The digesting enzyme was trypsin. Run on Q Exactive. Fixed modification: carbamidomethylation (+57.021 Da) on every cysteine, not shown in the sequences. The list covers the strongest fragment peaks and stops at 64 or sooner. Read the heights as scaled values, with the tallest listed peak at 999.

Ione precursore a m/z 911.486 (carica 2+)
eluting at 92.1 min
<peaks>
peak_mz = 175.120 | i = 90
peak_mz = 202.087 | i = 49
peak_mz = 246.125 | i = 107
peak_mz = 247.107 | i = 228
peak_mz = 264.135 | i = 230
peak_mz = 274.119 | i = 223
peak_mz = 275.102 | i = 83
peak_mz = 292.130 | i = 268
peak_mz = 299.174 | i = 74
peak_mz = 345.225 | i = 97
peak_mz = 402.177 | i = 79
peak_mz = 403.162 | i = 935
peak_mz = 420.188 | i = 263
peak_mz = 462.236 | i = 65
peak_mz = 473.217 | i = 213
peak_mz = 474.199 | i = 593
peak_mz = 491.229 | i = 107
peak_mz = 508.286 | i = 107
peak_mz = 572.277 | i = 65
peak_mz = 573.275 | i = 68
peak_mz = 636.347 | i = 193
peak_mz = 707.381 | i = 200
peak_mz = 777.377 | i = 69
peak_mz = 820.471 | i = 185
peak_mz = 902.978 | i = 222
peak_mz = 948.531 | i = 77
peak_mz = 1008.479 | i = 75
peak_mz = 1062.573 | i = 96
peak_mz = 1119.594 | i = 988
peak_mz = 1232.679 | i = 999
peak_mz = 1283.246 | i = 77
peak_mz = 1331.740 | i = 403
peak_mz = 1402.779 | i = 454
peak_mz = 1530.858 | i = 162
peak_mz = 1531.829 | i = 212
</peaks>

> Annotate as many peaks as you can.
y1 at 175.12; a2 at 264.14; b2-H2O at 274.12; b2-NH3 at 275.10; b2 at 292.13; int. QAV at 299.17; y3 at 345.23; b3-H2O at 402.18; b3-NH3 at 403.16; b3 at 420.19; int. YQAV at 462.24; b4-H2O at 473.22; b4-NH3 at 474.20; b4 at 491.23; y4 at 508.29; b5-H2O at 572.28; b5-NH3 at 573.28; y5 at 636.35; y6 at 707.38; y7 at 820.47; precursor-NH3++ at 902.98; y8 at 948.53; y9 at 1062.57; y10 at 1119.59; y11 at 1232.68; y12 at 1331.74; y13 at 1402.78; y14 at 1530.86

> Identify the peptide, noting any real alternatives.
QYQAVLGNQLAQYGLR
Confidence: 99%

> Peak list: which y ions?
y1, y3, y4, y5, y6, y7, y8, y9, y10, y11, y12, y13 and y14.

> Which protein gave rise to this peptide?
Ubiquinol-cytochrome-c reductase-like protein (THAPSDRAFT_261904, B8BYS9, Thalassiosira pseudonana), residues 36 to 51.

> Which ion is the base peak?
The annotation at m/z 1232.679 is y11, which stands for the last 11 residues (LGNQLAQYGLR), charge 1+.

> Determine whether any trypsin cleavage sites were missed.
Missed cleavages: none.